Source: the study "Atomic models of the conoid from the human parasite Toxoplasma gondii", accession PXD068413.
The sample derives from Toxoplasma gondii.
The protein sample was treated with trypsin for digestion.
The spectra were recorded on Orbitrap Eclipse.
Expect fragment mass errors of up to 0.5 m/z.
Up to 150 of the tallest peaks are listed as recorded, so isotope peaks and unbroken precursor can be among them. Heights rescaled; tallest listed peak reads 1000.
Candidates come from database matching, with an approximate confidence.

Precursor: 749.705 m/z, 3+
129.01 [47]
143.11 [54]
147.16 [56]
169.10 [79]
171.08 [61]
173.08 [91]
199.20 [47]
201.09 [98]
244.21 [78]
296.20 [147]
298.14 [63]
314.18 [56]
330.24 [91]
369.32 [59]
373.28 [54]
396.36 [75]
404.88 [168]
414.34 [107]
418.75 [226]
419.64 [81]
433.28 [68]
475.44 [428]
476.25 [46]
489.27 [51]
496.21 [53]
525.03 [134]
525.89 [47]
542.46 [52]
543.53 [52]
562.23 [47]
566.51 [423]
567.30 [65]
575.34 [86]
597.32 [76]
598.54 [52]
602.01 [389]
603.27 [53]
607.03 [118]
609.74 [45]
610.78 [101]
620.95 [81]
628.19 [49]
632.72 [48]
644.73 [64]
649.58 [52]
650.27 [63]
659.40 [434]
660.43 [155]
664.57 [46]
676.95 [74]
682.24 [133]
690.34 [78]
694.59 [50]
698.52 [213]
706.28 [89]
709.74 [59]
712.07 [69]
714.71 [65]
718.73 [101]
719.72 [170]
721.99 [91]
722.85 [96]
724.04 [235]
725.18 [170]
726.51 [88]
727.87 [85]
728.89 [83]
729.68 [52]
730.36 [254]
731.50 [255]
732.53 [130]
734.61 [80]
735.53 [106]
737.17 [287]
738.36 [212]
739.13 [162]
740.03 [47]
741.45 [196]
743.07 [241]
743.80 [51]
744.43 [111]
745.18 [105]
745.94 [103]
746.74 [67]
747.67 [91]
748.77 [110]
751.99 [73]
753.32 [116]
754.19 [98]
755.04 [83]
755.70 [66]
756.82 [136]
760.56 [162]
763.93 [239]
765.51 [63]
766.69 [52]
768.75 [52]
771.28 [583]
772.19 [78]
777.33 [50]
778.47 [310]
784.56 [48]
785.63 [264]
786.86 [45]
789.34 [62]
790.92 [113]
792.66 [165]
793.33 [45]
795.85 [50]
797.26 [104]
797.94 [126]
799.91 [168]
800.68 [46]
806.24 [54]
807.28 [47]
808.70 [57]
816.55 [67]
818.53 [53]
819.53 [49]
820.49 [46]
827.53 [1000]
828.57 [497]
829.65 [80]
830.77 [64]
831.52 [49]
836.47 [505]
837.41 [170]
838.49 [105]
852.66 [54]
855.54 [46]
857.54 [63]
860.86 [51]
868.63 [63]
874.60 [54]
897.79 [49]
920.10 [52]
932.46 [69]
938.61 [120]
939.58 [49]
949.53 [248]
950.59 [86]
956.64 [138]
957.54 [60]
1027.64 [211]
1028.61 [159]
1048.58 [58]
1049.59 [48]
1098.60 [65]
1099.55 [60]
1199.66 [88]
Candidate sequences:
1. M[+15.9949]SIM[+15.9949]QNVIVTAAEPAPESQAK | 99%
Formula: C94H159N25O34S2
Monoisotopic mass: 2246.0923 Da
Matched intensity: 33%
Bonds covered: 11 of 20
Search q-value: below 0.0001
Protein's organism: Toxoplasma gondii
Order not shown by the fragments: M1-V7, P16-E17, S18-A20
Labelled peaks: y1 (147.16), b3-H2O or y6²⁺ (330.24), y8²⁺ (414.34), y4 (433.28), b8²⁺ (475.44), b10-H2O²⁺ (566.51), b10²⁺ (575.34), b11-H2O²⁺ (602.01), b11²⁺ (610.78), y6 (659.40), y6 iso1 (660.43), y7 (730.36), y8 (827.53), y8 iso1 (828.57), b7 (836.47), b7 iso1 (837.41), b8-NH3 (932.46), b8 (949.53), y9 (956.64), y9 iso1 (957.54), y10 (1027.64), y10 iso1 (1028.61), b9 (1048.58), b9 iso1 (1049.59), y11 (1098.60), y12 (1199.66)